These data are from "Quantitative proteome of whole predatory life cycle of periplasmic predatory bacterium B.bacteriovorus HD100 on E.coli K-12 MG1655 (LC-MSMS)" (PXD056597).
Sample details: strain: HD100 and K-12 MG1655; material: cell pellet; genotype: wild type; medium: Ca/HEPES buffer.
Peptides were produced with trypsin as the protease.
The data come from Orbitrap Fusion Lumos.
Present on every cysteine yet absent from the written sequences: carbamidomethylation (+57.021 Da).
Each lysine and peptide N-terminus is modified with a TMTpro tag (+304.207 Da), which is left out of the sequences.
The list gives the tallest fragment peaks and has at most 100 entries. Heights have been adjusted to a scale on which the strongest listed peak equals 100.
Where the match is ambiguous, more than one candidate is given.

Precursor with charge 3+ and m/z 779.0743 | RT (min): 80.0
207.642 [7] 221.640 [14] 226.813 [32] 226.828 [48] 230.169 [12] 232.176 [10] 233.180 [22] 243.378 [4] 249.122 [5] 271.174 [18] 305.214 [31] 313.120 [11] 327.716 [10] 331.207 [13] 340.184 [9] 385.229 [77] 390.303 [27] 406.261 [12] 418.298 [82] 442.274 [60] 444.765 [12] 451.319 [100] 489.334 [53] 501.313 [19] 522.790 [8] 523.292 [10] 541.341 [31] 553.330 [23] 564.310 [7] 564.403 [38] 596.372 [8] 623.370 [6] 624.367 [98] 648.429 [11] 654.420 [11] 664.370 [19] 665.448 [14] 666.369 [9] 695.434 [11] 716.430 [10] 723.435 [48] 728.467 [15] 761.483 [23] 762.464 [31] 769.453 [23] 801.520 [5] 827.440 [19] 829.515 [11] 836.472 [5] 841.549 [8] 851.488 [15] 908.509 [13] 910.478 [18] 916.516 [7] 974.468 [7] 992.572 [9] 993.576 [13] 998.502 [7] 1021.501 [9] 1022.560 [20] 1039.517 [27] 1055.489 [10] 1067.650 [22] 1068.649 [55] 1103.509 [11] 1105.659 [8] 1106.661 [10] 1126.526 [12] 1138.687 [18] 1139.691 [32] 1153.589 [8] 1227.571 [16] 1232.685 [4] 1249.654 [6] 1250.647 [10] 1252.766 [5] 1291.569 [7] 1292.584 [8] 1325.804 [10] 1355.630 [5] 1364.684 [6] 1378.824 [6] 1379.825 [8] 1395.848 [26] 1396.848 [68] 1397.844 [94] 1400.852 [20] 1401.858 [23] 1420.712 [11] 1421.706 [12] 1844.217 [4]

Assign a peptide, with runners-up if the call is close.
TFAVQGGGPIEM(+15.99)YYGLGVR
Probability correct: 99%

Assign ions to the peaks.
305.214 = cleaved tag, 331.207 = y3, 406.261 = b1, 501.313 = y5, 553.330 = b2, 596.372 = a3, 624.367 = b3, 664.370 = y6, 695.434 = a4, 723.435 = b4, 827.440 = y7, 851.488 = b5, 908.509 = b6, 910.478 = y8-CH4SO, 974.468 = y8, 1022.560 = b8, 1039.517 = y9-CH4SO, 1103.509 = y9, 1232.685 = b10, 1249.654 = y11-CH4SO, 1420.712 = y14-CH4SO, 1421.706 = y14-CH4SO 13C